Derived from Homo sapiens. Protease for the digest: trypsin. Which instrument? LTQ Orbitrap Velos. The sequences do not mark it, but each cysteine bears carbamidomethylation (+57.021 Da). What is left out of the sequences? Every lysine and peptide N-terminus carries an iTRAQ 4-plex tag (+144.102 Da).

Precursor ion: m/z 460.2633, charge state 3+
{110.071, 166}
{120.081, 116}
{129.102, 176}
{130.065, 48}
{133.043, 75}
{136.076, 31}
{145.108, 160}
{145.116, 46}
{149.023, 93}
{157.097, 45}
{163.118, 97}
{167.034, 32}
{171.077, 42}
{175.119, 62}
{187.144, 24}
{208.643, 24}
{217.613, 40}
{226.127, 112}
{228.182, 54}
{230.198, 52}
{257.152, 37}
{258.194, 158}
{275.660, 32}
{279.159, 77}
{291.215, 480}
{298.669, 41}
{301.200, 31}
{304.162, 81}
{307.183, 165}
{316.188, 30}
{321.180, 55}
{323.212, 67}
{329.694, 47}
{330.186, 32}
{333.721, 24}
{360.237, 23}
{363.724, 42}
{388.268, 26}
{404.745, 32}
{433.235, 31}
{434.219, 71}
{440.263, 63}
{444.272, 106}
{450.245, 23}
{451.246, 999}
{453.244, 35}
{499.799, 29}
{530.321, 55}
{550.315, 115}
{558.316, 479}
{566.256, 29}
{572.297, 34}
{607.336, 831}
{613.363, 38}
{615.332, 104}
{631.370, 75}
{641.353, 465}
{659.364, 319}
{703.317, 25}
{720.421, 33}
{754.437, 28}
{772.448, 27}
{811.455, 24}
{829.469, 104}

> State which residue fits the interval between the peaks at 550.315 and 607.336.
The step is 57.021; glycine (G) has residue mass 57.021 and matches it.

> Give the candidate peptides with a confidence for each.
LWNTLGVCK (confidence 99%)

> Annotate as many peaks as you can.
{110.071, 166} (unassigned)
{120.081, 116} (unassigned)
{129.102, 176} (int. GV-28)
{130.065, 48} (unassigned)
{133.043, 75} (C(cam) immonium)
{136.076, 31} (unassigned)
{145.108, 160} (unassigned)
{145.116, 46} (unassigned)
{149.023, 93} (unassigned)
{157.097, 45} (int. GV)
{163.118, 97} (unassigned)
{167.034, 32} (unassigned)
{171.077, 42} (unassigned)
{175.119, 62} (unassigned)
{187.144, 24} (unassigned)
{208.643, 24} (unassigned)
{217.613, 40} (y(2)-17^2)
{226.127, 112} (y(2)^2)
{228.182, 54} (unassigned)
{230.198, 52} (a(1))
{257.152, 37} (unassigned)
{258.194, 158} (b(1))
{275.660, 32} (y(3)^2)
{279.159, 77} (unassigned)
{291.215, 480} (y(1))
{298.669, 41} (unassigned)
{301.200, 31} (unassigned)
{304.162, 81} (unassigned)
{307.183, 165} (unassigned)
{316.188, 30} (unassigned)
{321.180, 55} (unassigned)
{323.212, 67} (unassigned)
{329.694, 47} (unassigned)
{330.186, 32} (unassigned)
{333.721, 24} (unassigned)
{360.237, 23} (unassigned)
{363.724, 42} (unassigned)
{388.268, 26} (unassigned)
{404.745, 32} (unassigned)
{433.235, 31} (y(2)-18)
{434.219, 71} (y(2)-17)
{440.263, 63} (unassigned)
{444.272, 106} (b(2))
{450.245, 23} (unassigned)
{451.246, 999} (y(2))
{453.244, 35} (unassigned)
{499.799, 29} (unassigned)
{530.321, 55} (a(3))
{550.315, 115} (y(3))
{558.316, 479} (b(3))
{566.256, 29} (unassigned)
{572.297, 34} (unassigned)
{607.336, 831} (y(4))
{613.363, 38} (unassigned)
{615.332, 104} (unassigned)
{631.370, 75} (a(4))
{641.353, 465} (b(4)-18)
{659.364, 319} (b(4))
{703.317, 25} (unassigned)
{720.421, 33} (y(5))
{754.437, 28} (b(5)-18)
{772.448, 27} (b(5))
{811.455, 24} (b(6)-18)
{829.469, 104} (b(6))